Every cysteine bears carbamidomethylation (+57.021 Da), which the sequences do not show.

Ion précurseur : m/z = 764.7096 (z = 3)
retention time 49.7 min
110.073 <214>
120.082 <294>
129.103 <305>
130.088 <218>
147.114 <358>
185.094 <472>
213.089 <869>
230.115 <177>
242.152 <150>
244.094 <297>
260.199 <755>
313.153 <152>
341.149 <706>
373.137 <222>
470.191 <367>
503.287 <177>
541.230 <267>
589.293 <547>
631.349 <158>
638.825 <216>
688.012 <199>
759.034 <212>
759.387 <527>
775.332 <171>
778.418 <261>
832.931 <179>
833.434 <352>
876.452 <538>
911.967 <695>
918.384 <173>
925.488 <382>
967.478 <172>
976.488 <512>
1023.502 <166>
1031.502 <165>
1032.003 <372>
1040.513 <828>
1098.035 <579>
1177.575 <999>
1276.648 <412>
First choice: PDQEASFLQVHDFFQQDLK
Reliability: 99%
Other contenders: -
PTMs: none
Formula: C104H150N26O33
Calculated mass: 2291.0859 Da
Bond coverage: 16 of 18
Protein match: Voltage-dependent calcium channel gamma-4 subunit (CACNG4, Q9UBN1)
Species: Homo sapiens
Neutral mass: 2291.107 Da
Fragment matches: 110.07 [immonium H]; 120.08 [immonium F]; 129.10 [y1-H2O]; 130.09 [y1-NH3]; 147.11 [y1]; 185.09 [a2]; 213.09 [b2]; 242.15 [internal-LQ]; 244.09 [internal-DQ]; 260.20 [y2]; 313.15 [a3]; 341.15 [b3]; 373.14 [internal-DQE]; 470.19 [b4]; 503.29 [y4]; 541.23 [b5]; 589.29 [y9^2]; 631.35 [y5]; 638.83 [y10^2]; 759.03 [parent-NH3^3]; 775.33 [b7]; 778.42 [y6]; 832.93 [y13^2]; 833.43 [y13^2 M+1]; 876.45 [y14^2]; 911.97 [y15^2]; 925.49 [y7]; 967.48 [y16-H2O^2]; 976.49 [y16^2]; 1032.00 [y17-NH3^2]; 1040.51 [y8]; 1098.04 [y18^2]; 1177.58 [y9]; 1276.65 [y10]

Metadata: Sample from Homo sapiens. Precursors were fragmented using HCD.